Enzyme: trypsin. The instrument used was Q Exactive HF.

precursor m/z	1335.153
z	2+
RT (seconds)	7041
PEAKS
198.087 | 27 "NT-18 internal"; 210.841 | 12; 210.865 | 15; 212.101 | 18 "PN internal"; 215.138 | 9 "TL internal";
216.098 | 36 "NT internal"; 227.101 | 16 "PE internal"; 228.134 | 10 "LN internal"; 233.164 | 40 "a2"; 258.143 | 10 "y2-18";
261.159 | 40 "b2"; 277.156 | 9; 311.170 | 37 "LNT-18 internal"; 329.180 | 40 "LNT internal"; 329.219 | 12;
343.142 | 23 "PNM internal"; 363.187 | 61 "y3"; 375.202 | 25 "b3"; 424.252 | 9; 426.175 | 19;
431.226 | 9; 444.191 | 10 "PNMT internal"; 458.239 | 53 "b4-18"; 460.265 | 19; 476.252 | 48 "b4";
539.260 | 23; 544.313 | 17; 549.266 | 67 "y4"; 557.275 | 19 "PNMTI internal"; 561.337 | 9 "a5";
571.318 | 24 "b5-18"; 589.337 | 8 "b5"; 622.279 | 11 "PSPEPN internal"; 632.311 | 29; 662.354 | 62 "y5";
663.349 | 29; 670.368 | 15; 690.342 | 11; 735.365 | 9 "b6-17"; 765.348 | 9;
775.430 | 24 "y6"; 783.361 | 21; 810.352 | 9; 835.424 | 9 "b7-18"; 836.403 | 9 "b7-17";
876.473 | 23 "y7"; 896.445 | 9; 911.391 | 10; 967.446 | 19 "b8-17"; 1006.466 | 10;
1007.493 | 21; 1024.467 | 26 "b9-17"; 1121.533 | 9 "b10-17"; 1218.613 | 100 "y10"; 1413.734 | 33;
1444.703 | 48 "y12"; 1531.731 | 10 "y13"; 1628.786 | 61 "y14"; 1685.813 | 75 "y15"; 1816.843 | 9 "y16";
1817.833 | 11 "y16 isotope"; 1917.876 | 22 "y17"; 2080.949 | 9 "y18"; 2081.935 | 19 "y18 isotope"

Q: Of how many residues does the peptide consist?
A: Residues: 23.

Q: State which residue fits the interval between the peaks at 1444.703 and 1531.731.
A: Gap: 87.028 | Match: serine (S) | Residue mass: 87.032

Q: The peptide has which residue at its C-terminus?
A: K, lysine.

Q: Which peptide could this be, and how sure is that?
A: FLNTLYTMGPSPEPNMTILWSEK - very high, 99%